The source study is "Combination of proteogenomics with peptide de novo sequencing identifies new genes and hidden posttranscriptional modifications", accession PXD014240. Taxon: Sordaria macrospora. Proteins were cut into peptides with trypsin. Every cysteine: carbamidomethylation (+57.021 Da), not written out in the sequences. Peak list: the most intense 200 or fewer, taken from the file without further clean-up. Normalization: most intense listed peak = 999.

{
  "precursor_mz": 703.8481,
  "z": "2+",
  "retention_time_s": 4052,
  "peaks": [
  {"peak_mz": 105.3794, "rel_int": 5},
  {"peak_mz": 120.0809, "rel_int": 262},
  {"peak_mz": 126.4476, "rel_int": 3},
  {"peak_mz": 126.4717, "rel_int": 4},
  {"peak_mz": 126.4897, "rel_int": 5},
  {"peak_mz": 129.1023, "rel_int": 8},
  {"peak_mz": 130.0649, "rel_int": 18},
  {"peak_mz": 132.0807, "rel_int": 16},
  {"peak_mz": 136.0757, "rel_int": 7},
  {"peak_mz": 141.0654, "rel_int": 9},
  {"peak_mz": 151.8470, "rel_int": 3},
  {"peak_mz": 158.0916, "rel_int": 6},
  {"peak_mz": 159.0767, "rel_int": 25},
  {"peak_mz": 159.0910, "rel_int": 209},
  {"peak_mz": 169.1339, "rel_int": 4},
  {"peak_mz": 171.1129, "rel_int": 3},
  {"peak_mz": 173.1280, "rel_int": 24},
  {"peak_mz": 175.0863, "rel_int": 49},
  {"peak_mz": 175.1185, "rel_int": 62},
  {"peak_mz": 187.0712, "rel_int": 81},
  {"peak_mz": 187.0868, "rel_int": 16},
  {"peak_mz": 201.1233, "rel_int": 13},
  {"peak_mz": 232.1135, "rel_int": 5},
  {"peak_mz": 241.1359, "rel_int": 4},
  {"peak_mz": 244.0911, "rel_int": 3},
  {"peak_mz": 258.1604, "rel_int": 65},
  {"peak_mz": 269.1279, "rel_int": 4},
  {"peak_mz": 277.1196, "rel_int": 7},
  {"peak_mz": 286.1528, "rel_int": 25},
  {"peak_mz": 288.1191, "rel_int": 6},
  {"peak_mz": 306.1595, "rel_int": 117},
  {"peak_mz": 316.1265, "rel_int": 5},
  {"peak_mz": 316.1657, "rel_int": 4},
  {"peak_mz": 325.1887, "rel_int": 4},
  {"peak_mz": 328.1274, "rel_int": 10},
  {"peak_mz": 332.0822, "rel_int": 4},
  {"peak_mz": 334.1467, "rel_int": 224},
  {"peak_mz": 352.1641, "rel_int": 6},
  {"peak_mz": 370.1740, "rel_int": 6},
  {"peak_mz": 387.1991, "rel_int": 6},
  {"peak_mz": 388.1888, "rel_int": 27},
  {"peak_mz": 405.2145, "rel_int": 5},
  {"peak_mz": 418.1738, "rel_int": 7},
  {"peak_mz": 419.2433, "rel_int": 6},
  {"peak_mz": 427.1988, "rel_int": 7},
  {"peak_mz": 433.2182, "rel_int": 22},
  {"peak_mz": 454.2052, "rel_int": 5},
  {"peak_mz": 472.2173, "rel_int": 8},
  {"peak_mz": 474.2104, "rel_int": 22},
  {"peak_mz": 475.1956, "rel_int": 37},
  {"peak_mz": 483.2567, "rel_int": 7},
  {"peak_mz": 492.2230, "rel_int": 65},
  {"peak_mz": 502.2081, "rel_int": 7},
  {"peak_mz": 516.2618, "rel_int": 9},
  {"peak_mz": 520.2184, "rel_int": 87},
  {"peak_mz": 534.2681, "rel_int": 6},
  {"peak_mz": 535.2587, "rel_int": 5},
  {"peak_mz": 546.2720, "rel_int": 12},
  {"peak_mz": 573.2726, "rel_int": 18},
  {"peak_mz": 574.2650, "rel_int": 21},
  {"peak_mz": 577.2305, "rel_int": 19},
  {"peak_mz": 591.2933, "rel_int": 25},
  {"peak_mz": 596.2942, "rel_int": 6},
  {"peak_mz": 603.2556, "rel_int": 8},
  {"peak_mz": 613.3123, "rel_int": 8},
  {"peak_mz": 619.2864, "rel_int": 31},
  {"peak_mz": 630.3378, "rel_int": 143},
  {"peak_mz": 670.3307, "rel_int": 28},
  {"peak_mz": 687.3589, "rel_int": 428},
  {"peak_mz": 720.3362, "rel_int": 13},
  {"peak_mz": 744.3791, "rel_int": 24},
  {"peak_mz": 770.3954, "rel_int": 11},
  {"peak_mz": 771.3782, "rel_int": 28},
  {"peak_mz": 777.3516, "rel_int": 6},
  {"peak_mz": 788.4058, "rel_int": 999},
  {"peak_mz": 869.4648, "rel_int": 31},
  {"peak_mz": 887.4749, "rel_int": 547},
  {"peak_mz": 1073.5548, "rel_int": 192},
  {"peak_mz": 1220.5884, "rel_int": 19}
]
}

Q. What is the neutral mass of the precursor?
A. The m/z less the proton mass (1.00728), all multiplied by 2, is 1405.682 Da.

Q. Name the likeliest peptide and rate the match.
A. GEFWVTGPNLMR 99%

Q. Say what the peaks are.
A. 175.12 is y1; 306.16 is y2; 419.24 is y3; 630.34 is y5; 687.36 is y6; 788.41 is y7; 887.47 is y8; 1073.55 is y9; 187.07 is b2; 520.22 is b4; 619.29 is b5; 720.34 is b6; 777.35 is b7; 158.09 is y1-17; 516.26 is y4-17; 613.31 is y5-17; 670.33 is y6-17; 770.40 is y7-18; 771.38 is y7-17; 869.46 is y8-18; 316.13 is b3-18; 502.21 is b4-18; 159.08 is a2; 492.22 is a4; 591.29 is a5; 173.13 is int. VT-28; 201.12 is int. VT; 258.16 is int. WV-28; 277.12 is int. EF; 286.15 is int. WV; 325.19 is int. PNL; 370.17 is int. TGPN; 387.20 is int. WVT; 534.27 is int. FWVT; 120.08 is immonium F; 159.09 is immonium W

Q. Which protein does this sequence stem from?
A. 4-coumarate-CoA ligase (SMACR_06545, A0A8S8ZSF7), residues 407 to 418.